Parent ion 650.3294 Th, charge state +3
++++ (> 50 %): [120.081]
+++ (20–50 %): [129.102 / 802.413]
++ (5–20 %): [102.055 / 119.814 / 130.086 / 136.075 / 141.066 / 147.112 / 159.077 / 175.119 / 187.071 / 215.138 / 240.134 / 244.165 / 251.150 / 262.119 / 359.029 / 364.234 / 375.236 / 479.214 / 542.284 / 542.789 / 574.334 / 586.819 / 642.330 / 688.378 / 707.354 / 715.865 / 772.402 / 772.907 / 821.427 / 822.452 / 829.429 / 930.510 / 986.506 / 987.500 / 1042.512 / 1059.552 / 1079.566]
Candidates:
1. SGFNLEELEKNNAQSIR: high, 99%
Modified residues: none
Chemical formula: C82H133N25O30
Theoretical neutral mass: 1947.9650 Da
Mass error: +0.7 ppm
Bond coverage: 11 of 16
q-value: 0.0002
Taxon: Homo sapiens
Marked peaks: 102.06 is immonium E, 120.08 is immonium F, 175.12 is y1, 262.12 is int FN, 375.24 is y3, 574.33 is y5, 586.82 is y10 2+, 642.33 is y11-H2O 2+, 688.38 is y6, 707.35 is y12-NH3 2+, 715.87 is y12 2+, 772.40 is y13 2+, 772.91 is y13 2+ isotope, 802.41 is y7, 829.43 is y14 2+, 930.51 is y8, 1059.55 is y9

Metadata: Sample: Homo sapiens. Experimental condition: extract: RIME chromatin immunoprecipitation. Proteolysis: trypsin. The instrument was Q Exactive, and the fragmentation method was HCD.